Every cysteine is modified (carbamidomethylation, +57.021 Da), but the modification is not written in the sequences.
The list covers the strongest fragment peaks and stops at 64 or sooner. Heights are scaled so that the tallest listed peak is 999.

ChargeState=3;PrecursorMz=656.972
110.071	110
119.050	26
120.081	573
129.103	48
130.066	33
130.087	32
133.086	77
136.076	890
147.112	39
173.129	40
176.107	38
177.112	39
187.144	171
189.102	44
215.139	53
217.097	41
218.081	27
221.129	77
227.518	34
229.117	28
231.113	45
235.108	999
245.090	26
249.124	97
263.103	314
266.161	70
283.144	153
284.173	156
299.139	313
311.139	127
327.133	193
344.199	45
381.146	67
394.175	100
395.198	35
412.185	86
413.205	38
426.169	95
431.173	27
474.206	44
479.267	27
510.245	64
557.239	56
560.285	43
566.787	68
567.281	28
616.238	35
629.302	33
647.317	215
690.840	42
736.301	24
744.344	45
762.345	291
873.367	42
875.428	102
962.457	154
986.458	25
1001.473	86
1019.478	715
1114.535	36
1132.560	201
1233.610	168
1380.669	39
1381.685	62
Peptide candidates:
  N(deam)FYYFTIGSIDSFEHK (98%)
Calculated monoisotopic mass: 1967.8941 Da
Intensity explained: 89%
Cleavages seen: 13 of 15
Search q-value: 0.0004
Source protein: Mitochondrial inner membrane m-AAA protease component YTA12 (YTA12, P40341)
Residues: 250-265
Protein's organism: Saccharomyces cerevisiae
Order not fixed by the main ion series: N1-F2, F13-E14
Peaks accounted for:
147.112  y1 +K
284.173  y2 +H
560.285  y4 +FE
647.317  y5 +S
762.345  y6 +D
875.428  y7 +I
962.457  y8 +S
1019.478  y9 +G
510.245  y9^2+
1132.560  y10 +I
566.787  y10^2+
1233.610  y11 +T
1380.669  y12 +F
690.840  y12^2+
263.103  b2 +N(deam)F
426.169  b3 +Y
736.301  b5 +YF
129.103  y1-H2O
130.087  y1-NH3
266.161  y2-H2O
395.198  y3-H2O
629.302  y5-H2O
744.344  y6-H2O
1001.473  y9-H2O
245.090  b2-H2O
235.108  a2
187.144  int. TI-CO
215.139  int. TI
221.129  int. FT-CO
229.117  int. ID
231.113  int. FT-H2O
249.124  int. FT
283.144  int. FY-CO
299.139  int. YY-CO
311.139  int. FY
327.133  int. YY
394.175  int. YFT-H2O
412.185  int. YFT
474.206  int. FYY
110.071  H immonium
120.081  F immonium
136.076  Y immonium

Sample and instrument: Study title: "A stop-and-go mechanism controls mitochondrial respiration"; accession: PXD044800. Taxonomy: Saccharomyces cerevisiae. The study asks how assembly of respiratory complex IV and ATP synthase (complex V) is coordinated in yeast mitochondria, identifying the protein Mra1 as a brake on complex IV assembly. Mitochondria from wild-type and knockout yeast were analysed by complexome profiling (blue-native gel slices) and by differential label-free proteomics of triplicate mitochondrial preparations. Sample details: material: mitochondria. Proteins were subjected to digestion with trypsin. Instrument = Orbitrap Exploris 480.